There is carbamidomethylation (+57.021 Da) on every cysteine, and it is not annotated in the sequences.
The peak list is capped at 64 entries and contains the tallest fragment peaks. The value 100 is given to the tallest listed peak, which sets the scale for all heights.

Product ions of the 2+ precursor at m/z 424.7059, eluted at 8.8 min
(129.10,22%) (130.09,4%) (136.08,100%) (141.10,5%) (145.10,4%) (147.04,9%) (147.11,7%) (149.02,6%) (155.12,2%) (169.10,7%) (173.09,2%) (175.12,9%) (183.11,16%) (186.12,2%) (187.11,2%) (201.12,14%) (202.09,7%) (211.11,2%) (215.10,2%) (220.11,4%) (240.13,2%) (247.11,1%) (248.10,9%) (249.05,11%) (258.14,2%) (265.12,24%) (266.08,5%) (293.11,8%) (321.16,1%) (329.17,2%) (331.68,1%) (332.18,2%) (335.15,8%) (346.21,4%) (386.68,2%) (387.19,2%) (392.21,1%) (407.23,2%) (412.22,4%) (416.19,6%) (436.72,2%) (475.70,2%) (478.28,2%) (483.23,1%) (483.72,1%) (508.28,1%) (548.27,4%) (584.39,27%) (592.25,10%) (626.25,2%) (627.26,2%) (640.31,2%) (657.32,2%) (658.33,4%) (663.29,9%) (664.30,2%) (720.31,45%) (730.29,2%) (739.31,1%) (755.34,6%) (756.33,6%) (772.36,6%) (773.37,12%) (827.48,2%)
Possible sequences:
1. KGAGAECR | 0.98
Modifications: only the fixed ones; Calculated monoisotopic mass: 847.3970 Da; Intensity explained: 21%; Cleavages seen: 5 of 7; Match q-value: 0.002; Precursor neutral mass: 847.397 Da; Termini: one end was not made by the enzyme; Order taken from the database: G4-E6
Explained peaks:
b2-NH3 169.10
y1 175.12
b2 186.12
b3-NH3 240.13
y2 335.15
prec-NH3++ 416.19
y5 592.25
y6 663.29
y7 720.31

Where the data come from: The study covers Naja mossambica and Naja nigricincta nigricincta. Sample conditions: material: venom; extract: unstained SDS-PAGE, in-gel trypsin digestion; method: DDA re-run with precursor exclusion list. enzyme=trypsin.